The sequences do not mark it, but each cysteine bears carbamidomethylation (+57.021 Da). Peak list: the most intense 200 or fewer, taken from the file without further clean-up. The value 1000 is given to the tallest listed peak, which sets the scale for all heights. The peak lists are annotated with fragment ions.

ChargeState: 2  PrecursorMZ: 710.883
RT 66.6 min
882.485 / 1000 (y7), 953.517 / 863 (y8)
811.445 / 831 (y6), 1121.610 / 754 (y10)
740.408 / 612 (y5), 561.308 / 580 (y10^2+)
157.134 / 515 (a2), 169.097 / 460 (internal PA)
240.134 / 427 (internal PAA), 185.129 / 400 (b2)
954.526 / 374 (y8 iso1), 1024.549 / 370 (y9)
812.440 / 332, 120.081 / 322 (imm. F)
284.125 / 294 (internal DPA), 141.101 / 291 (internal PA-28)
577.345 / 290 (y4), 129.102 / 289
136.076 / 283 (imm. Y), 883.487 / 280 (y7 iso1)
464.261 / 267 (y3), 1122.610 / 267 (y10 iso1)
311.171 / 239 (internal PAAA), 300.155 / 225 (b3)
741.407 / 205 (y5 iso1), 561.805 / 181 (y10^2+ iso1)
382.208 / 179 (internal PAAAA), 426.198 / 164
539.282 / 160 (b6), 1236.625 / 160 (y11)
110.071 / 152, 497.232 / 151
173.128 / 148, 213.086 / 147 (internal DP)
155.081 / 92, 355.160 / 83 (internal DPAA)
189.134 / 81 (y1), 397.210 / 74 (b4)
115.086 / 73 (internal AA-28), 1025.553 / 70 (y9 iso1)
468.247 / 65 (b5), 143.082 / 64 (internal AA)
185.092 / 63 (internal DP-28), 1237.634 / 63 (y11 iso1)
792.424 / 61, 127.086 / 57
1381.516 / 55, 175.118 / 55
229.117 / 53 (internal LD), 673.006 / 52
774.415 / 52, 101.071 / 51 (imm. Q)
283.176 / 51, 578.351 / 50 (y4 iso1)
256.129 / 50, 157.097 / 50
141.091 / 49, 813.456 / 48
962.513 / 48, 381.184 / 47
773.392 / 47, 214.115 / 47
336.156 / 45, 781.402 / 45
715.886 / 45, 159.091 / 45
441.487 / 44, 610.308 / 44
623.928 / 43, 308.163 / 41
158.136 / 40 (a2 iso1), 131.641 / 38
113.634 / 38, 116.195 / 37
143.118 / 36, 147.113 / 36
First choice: ALDPAAAAYLFQR(me)
How sure: almost certain, 99%
Also possible: none
Theoretical neutral mass: 1419.7510 Da
Intensity explained: 82%
Bonds covered: 10 of 12
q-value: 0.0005
Source protein: Nuclear receptor corepressor 1 (NCOR1, O75376)
Taxon: Homo sapiens
Precursor neutral mass: 1419.751 Da

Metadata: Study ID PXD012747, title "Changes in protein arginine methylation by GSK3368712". Taxon: Homo sapiens. The digest was prepared with trypsin. Fragmentation type: HCD.